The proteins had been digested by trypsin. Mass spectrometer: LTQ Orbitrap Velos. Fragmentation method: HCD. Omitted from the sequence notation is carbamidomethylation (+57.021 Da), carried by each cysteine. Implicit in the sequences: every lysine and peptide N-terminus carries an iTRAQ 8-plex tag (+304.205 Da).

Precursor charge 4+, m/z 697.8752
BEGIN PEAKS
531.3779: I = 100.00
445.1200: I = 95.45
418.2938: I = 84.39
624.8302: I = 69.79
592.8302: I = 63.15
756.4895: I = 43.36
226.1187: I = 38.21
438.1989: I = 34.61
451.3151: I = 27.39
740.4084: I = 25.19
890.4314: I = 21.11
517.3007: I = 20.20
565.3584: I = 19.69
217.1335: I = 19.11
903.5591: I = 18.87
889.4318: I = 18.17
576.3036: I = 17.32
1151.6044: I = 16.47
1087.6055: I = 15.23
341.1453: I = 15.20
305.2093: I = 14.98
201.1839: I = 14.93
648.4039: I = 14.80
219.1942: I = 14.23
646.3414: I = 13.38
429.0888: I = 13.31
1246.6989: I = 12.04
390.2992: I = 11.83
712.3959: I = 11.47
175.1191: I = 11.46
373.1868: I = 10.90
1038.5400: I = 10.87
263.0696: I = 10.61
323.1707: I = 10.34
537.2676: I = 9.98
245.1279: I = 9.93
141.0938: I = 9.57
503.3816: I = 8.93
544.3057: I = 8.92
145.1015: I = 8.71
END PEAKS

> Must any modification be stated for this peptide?
Yes, as follows: oxidation on M16.

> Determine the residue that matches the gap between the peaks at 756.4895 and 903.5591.
The gap is 147.0696, which matches phenylalanine (F), residue mass 147.0684.

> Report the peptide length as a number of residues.
18 residues.

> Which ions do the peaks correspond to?
| m/z | ion |
|---|---|
| 451.3151 | y1 |
| 565.3584 | y2 |
| 712.3959 | y3 |
| 1151.6044 | y7 |
| 576.3036 | y7(2+) |
| 624.8302 | y8(2+) |
| 418.2938 | b1 |
| 531.3779 | b2 |
| 756.4895 | b4 |
| 903.5591 | b5 |
| 1246.6989 | b8 |
| 648.4039 | y3-CH4SO |
| 1087.6055 | y7-CH4SO |
| 544.3057 | y7-CH4SO(2+) |
| 592.8302 | y8-CH4SO(2+) |
| 390.2992 | a1 |
| 503.3816 | a2 |
| 217.1335 | int(FP-CO) |
| 226.1187 | int(PQ) |
| 245.1279 | int(FP) |
| 323.1707 | int(PPQ) |
| 341.1453 | int(PQD) |
| 373.1868 | int(PQF) |
| 438.1989 | int(PPQD) |
| 537.2676 | int(PPQDV) |
| 305.2093 | tag ion |

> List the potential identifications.
ILPQFLDDFFPPQDVM(+15.99)NK, probability 99%